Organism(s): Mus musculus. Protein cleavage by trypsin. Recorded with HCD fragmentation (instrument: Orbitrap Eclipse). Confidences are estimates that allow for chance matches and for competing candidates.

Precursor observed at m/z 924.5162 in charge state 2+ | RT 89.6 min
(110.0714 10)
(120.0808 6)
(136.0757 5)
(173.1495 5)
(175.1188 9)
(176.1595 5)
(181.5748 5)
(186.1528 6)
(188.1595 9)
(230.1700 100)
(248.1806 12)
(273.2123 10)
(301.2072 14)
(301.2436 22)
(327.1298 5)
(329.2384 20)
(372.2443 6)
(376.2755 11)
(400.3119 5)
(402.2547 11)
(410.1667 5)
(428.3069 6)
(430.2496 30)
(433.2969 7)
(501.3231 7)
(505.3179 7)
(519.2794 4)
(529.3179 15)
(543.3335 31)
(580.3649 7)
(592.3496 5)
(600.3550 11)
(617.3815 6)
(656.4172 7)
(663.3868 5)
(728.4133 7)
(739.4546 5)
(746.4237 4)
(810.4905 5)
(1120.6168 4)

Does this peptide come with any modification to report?
Reportable modification: yes; a TMT 6/10/11-plex tag on the N-terminus, deamidation on Q2 and a TMT 6/10/11-plex tag on K14.

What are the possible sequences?
[TMT6plex]-AQ[Deamidated]VAQPGGDTIFGK[TMT6plex] (confident)

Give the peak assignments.
| m/z | ion |
|---|---|
| 120.08 | imm(F) |
| 230.17 | whole tag |
| 273.21 | a1 |
| 301.21 | b1 |
| 327.13 | int. PGGD |
| 376.28 | y1 |
| 402.25 | a2 |
| 430.25 | b2 |
| 433.30 | y2 |
| 501.32 | a3 |
| 529.32 | b3 |
| 580.36 | y3 |
| 600.36 | b4 |
| 728.41 | b5 |
| 1120.62 | y9 |

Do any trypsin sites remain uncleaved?
None were missed.

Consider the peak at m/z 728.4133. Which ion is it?
m/z 728.4133 represents b5, namely the first 5 residues (AQVAQ), charge 1+.